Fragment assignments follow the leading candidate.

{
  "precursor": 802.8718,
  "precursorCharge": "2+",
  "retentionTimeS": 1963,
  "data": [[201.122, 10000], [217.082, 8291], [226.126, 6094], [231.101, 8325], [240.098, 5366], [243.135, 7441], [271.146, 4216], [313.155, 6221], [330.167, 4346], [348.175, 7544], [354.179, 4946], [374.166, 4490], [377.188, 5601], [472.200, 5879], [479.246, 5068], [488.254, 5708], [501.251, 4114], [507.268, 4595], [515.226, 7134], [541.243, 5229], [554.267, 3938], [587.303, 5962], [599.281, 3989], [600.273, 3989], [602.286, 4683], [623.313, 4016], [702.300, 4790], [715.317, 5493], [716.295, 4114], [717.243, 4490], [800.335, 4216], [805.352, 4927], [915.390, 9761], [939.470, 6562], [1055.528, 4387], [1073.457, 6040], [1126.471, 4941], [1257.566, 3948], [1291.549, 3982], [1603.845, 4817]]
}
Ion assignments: 201.122 [a2] | 243.135 [y2-H2O] | 271.146 [QAA internal] | 330.167 [a3] | 348.175 [y3] | 472.200 [b4] | 716.295 [b6] | 915.390 [b8] | 1073.457 [b10] | 1126.471 [b11-H2O] | 1257.566 [b12]
Top candidate: DLENDEQAASAISEL - strong, 90%
Modifications: none
Molecular formula: C65H105N17O30
Mass error: +4.8 ppm
Cleavages seen: 5 of 14
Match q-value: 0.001
Source protein: Ragulator complex protein LAMTOR4 (LAMTOR4, Q0VGL1)
Residues: 32-46
Protein's organism: Homo sapiens
Residues the ladder does not order: D1-N4, D5-E6, Q7-A8, A9-S10, A11-I12, S13-L15

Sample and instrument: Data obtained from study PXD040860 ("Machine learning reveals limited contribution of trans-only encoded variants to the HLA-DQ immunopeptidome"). The sample is from Homo sapiens. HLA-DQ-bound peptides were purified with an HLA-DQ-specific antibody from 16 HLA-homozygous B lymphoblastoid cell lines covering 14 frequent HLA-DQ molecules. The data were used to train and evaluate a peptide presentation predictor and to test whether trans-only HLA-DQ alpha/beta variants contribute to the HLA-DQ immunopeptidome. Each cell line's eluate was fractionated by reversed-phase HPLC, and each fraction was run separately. The peptides were measured without protease digestion. Acquired on TripleTOF 5600.